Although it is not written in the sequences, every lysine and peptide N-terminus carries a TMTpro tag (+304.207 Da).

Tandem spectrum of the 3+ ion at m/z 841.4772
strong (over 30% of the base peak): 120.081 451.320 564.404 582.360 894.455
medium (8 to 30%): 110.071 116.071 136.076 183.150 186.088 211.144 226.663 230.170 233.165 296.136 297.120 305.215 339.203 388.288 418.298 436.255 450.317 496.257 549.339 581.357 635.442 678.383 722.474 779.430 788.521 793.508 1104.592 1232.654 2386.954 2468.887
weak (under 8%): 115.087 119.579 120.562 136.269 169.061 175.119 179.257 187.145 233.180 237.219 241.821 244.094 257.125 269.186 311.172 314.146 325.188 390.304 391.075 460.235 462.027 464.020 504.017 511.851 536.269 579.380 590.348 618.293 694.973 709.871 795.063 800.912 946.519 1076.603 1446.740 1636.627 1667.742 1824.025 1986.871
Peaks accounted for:
451.32: y1
894.46: b5
564.40: y2
418.30: b1
305.22: intact tag
1104.59: b7
793.51: y5
722.47: y4
1232.65: b8
678.38: b3
186.09: int QG
549.34: b2
635.44: y3
339.20: int PLQ
183.15: int PL-CO
779.43: b4
211.14: int PL
390.30: a1
257.13: int QQ
314.15: int QQG
1076.60: a7
Best candidate: IMETDPLQQGQALASALK
Posterior probability: 0.99
Modified residues: only the fixed ones | Chemical formula: C98[13C]14H190N24[15N]4O34S | Calculated monoisotopic mass: 2521.4071 Da | Bond coverage: 12 of 17 | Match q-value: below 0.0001 | Protein: Guanine nucleotide-binding protein-like 3-like protein (GNL3L, Q9NVN8)

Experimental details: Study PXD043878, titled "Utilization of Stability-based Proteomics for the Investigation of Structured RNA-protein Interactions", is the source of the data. This sample is of Homo sapiens origin. Conditions of this sample: strain: LNCaP; material: nuclear lysate. For digestion, trypsin was used. Fragmentation: HCD; instrument: Orbitrap Exploris 480.